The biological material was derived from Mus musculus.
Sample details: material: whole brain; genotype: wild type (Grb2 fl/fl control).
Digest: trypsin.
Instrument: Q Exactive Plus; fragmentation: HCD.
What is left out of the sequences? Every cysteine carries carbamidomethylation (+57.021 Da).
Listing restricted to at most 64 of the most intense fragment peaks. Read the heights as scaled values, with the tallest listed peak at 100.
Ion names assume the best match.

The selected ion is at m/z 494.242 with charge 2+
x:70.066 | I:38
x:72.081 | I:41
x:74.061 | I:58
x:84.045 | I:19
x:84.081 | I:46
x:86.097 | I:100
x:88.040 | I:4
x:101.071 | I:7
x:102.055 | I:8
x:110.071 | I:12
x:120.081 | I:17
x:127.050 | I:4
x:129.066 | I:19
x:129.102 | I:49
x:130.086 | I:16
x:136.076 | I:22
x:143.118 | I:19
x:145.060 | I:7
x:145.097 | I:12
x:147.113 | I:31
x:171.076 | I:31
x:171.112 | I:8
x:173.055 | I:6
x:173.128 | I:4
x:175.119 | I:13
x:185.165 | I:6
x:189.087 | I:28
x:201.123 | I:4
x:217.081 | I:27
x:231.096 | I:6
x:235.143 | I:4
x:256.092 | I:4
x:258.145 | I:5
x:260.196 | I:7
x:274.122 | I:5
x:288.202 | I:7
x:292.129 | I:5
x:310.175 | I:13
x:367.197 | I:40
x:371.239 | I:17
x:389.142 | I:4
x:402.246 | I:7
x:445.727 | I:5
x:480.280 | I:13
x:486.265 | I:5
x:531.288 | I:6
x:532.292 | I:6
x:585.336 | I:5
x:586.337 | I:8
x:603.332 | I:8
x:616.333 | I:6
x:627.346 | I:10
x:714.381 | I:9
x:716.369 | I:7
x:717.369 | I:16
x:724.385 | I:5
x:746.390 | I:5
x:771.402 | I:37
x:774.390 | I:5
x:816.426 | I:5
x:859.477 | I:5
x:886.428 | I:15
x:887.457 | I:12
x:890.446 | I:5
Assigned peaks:
m/z 147.113: y1 +K
m/z 310.175: y2 +Y
m/z 367.197: y3 +G
m/z 480.280: y4 +I
m/z 627.346: y5 +F
m/z 714.381: y6 +S
m/z 771.402: y7 +G
m/z 886.428: y8 +D
m/z 217.081: b2 +TD
m/z 129.102: y1-H2O
m/z 130.086: y1-NH3
m/z 256.092: b3-H2O
m/z 74.061: a1
m/z 189.087: a2
m/z 127.050: int GS-H2O
m/z 143.118: int IG-CO
m/z 145.060: int GS
m/z 171.112: int IG
m/z 173.055: int DG
m/z 292.129: int GSF
m/z 84.081: imm(K-NH3)
m/z 86.097: imm(L/I)
m/z 88.040: imm(D)
m/z 120.081: imm(F)
m/z 136.076: imm(Y)
Proposed peptide: TDGSFIGYK, probability 99%
PTMs: none
Calculated monoisotopic mass: 986.4709 Da
Matched intensity: 60%
Backbone bonds with an ion: 8 of 8
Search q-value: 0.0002
Protein: RAC-gamma serine/threonine-protein kinase (Akt3, Q9WUA6)
Species: Mus musculus
Neutral mass: 986.469 Da